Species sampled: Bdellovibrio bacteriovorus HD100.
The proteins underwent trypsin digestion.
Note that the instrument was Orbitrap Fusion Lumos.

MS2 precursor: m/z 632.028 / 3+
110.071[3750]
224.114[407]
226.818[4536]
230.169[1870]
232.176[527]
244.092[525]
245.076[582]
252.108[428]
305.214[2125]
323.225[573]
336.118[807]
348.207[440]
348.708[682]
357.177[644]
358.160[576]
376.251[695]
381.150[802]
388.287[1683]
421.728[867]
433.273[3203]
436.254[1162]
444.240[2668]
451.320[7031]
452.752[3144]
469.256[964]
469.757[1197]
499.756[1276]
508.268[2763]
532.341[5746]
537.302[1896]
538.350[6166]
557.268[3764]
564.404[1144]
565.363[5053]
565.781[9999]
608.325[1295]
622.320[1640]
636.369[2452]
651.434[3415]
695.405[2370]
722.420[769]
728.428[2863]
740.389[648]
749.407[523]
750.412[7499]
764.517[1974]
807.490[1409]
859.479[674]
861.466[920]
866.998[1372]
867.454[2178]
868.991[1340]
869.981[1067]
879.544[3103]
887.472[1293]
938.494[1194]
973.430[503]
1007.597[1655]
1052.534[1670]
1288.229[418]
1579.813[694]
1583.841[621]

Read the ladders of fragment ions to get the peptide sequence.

Converting the precursor at m/z 632.028 (3+) to neutral mass gives 1893.062 Da.

y series read C-terminus first; origin at water plus a proton (19.018):
y1 451.320: +432.302 = K(+304.21)
y2 538.350: +87.030 = S
y3 651.434: +113.084 = L/I
y4 764.517: +113.083 = L/I
y5 879.544: +115.027 = D
y6 1007.597: +128.053 = Q
Remaining mass between the last y ion and MH+: 886.47 = an unassigned stretch

Here is the b series, read from the N-terminus and starting from a proton (1.007):
b1 436.254: +435.247 = M with the terminal +304.21
b2 537.302: +101.048 = T
b3 636.369: +99.067 = V
b4 750.412: +114.043 = N
b5 887.472: +137.060 = H

Sequence matched: [+304.2071]-MTVNHQDLLSK[+304.2071] (theoretical mass 1893.064 Da). Note that the steps do not separate L from I.

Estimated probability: 99%
Marked peaks: 451.320 (y1); 538.350 (y2); 651.434 (y3); 764.517 (y4); 879.544 (y5); 1007.597 (y6); 436.254 (b1); 537.302 (b2); 636.369 (b3); 750.412 (b4); 887.472 (b5); 444.240 (b5^2); 508.268 (b6^2); 565.781 (b7^2); 622.320 (b8^2); 499.756 (b6-NH3^2); 557.268 (b7-NH3^2); 722.420 (a4); 859.479 (a5); 224.114 (int. NH-CO); 244.092 (int. QD); 252.108 (int. NH); 357.177 (int. QDL); 381.150 (int. HQD); 110.071 (imm(H)); 305.214 (cleaved tag)